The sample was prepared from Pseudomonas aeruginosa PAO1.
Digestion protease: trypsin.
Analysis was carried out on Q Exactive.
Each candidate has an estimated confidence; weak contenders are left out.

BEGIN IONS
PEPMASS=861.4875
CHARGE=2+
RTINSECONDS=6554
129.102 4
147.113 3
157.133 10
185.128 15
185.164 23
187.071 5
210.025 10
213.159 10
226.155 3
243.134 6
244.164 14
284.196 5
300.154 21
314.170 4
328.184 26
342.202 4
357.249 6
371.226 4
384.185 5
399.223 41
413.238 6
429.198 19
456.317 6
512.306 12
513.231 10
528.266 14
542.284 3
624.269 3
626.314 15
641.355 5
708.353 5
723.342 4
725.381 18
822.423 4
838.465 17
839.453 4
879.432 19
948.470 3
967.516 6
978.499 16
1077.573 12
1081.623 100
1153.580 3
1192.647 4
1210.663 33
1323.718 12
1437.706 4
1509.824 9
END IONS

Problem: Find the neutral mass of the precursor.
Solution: Take the m/z, subtract 1.00728, multiply what remains by 2, and you get 1720.960 Da.

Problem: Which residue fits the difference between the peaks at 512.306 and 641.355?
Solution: The gap equals 129.049 and corresponds to glutamate (E), which has a residue mass of 129.043.

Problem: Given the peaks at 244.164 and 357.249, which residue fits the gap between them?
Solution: The gap equals 113.085 and corresponds to leucine or isoleucine (L/I), which has a residue mass of 113.084.

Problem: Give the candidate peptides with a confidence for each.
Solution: VIDALEPTANEIVLPK
Conf.: secure, 99%

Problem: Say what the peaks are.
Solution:
mz,ion
129.102,y1-H2O
147.113,y1
185.164,a2
187.071,DA internal
213.159,b2
226.155,y2-H2O
243.134,LE internal
244.164,y2
300.154,IDA internal
314.170,ALE internal
328.184,b3
342.202,EIV internal
357.249,y3
371.226,a4
384.185,PTAN internal
399.223,b4
413.238,IDAL internal
429.198,DALE internal
456.317,y4
512.306,b5
513.231,PTANE internal
626.314,PTANEI internal
641.355,b6
839.453,b8
1081.623,y10
1153.580,b11
1192.647,y11-H2O
1210.663,y11
1509.824,y14
Further peaks fit a co-eluting peptide: ALVNNMVVGVSQGFER, 2+, precursor 860.45. Ions: b2 185.128, b3 284.196, y6 723.342, y8 879.432, y9 978.499, y10 1077.573